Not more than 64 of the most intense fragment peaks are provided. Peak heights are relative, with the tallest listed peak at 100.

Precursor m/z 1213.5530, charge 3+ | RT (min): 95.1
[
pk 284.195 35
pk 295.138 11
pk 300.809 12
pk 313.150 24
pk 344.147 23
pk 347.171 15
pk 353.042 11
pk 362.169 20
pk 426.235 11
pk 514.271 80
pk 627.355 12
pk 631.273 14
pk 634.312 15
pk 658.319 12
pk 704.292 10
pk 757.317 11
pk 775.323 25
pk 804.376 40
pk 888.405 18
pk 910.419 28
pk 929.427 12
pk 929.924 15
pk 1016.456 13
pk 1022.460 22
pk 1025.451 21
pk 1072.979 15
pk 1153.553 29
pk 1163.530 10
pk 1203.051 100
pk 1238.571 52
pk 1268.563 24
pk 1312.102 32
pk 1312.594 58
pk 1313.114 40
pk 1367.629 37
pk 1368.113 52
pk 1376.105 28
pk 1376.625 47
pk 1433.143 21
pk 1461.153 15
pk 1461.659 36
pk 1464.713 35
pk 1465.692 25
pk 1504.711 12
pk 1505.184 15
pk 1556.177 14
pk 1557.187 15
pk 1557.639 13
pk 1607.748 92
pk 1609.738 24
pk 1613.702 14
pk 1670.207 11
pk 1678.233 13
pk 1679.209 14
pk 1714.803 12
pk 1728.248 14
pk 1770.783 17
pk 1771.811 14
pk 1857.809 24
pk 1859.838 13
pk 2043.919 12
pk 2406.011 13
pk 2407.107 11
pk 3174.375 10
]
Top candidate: AIVEDCSGIQFAPYTWSYPEIDKDFESSGLDR
P(correct): 99%
Runners-up: -
PTMs: none | Precursor error: -5.1 ppm | Backbone bonds with an ion: 20 of 31 | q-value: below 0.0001 | Observed mass: 3637.637 Da | Stretches of unproven order: A1-V3, P13-Y14, P19-I21, F25-E26, S27-R32
Peak assignments:
* 284.195 = b3
* 347.171 = internal QFA
* 362.169 = internal PYT
* 631.273 = b6
* 634.312 = y6
* 757.317 = b8-H2O
* 775.323 = b8
* 804.376 = y14++
* 888.405 = b9
* 910.419 = y8
* 929.427 = y16++
* 929.924 = y16++ iso1
* 1016.456 = b10
* 1022.460 = y17++
* 1025.451 = y9
* 1072.979 = y18++
* 1153.553 = y10
* 1163.530 = b11
* 1203.051 = y20++
* 1238.571 = y21++
* 1268.563 = y11
* 1312.102 = y22++
* 1312.594 = y22++ iso1
* 1367.629 = y23-NH3++
* 1376.105 = y23++
* 1461.153 = y25++
* 1461.659 = y25++ iso1
* 1504.711 = y26++
* 1556.177 = y27++
* 1607.748 = y14
* 1609.738 = b29-H2O++
* 1613.702 = y28++
* 1678.233 = y29++
* 1770.783 = y15
* 1857.809 = y16
* 2043.919 = y17

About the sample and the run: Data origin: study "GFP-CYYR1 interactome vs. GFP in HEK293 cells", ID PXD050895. Species: Homo sapiens. The sample: strain: HEK293; material: cell lysate; extract: GFP-Trap affinity pull-down. Protease used: trypsin. Data were collected with HCD fragmentation on Q Exactive HF-X.